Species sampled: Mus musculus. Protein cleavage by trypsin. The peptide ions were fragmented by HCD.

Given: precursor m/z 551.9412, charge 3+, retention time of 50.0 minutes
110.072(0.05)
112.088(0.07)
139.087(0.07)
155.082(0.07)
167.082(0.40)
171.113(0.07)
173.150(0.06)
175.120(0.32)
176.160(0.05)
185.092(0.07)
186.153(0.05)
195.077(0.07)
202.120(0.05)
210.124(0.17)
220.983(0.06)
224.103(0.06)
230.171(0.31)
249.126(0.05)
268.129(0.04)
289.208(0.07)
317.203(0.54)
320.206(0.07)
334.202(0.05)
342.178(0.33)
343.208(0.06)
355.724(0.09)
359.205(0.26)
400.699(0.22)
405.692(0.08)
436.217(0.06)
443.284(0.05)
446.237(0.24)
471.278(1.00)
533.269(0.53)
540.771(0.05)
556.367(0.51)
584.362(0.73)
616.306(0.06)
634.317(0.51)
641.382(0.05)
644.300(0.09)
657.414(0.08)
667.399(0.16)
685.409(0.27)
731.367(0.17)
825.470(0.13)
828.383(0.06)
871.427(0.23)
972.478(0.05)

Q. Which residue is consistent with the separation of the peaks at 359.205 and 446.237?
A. Measured gap 87.032 versus residue mass 87.032: a match to serine (S).

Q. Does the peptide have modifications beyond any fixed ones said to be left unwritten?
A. Yes, the peptide has a TMT 6/10/11-plex tag on the N-terminus and phosphorylation on S7.

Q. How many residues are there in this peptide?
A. 14 residues long.

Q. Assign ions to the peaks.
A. 112.088 Imm-R-NH3, 155.082 int PG, 167.082 int SP-H2O, 171.113 int GL, 175.120 y1, 185.092 int SP, 230.171 cleaved tag, 289.208 a1, 317.203 b1, 342.178 y3-NH3, 359.205 y3, 400.699 y8-H3PO4++, 436.217 y9-H3PO4++, 443.284 a3, 446.237 y4, 471.278 b3, 533.269 y5, 556.367 a4, 584.362 b4, 616.306 y6-H2O, 634.317 y6, 657.414 a5, 667.399 b5-H2O, 685.409 b5, 731.367 y7, 825.470 b7-H3PO4, 871.427 y9-H3PO4, 972.478 y10-H3PO4

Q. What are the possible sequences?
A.
1. [TMT6plex]-SPGLTAS[Phospho]PTSSPSR, probability 0.99

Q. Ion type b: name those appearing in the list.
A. b1, b3, b4 and b5.

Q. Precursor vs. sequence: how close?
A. The calculated m/z equals 551.9397; accordingly, the error equals +2.7 ppm.

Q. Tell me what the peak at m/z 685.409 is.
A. The peak at m/z 685.409 is assigned to b5, which represents the first 5 residues (SPGLT), charge 1+.